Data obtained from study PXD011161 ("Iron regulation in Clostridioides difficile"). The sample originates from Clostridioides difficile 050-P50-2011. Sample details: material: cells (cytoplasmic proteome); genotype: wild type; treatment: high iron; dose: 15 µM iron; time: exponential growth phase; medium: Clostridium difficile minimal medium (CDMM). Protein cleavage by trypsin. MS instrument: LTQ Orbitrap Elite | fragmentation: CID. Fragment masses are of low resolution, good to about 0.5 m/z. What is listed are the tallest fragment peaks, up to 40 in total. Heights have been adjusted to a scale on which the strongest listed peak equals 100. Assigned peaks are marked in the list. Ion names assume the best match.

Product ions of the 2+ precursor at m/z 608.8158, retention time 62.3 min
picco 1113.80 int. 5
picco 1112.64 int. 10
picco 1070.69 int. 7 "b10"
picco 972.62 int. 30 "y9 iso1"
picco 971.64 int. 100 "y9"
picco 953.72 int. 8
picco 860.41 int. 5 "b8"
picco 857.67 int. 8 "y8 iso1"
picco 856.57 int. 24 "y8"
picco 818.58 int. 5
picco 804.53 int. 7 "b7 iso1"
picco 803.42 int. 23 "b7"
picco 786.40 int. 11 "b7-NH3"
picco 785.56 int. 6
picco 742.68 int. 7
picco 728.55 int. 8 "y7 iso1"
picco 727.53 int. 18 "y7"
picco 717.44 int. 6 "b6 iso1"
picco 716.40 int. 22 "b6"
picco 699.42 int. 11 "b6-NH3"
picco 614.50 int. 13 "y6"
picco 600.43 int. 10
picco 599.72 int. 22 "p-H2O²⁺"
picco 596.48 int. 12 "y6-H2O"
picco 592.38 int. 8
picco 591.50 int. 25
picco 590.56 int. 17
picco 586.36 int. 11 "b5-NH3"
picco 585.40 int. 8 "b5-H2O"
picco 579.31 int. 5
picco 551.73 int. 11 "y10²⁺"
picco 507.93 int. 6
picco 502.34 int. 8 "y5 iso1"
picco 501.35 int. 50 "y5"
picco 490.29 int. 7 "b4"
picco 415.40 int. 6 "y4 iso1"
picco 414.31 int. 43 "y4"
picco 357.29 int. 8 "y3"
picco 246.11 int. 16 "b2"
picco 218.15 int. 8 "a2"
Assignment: NMDELLSGPLK, 99%
Chemical formula: C52H89N13O18S
Backbone bonds with an ion: 9 of 10
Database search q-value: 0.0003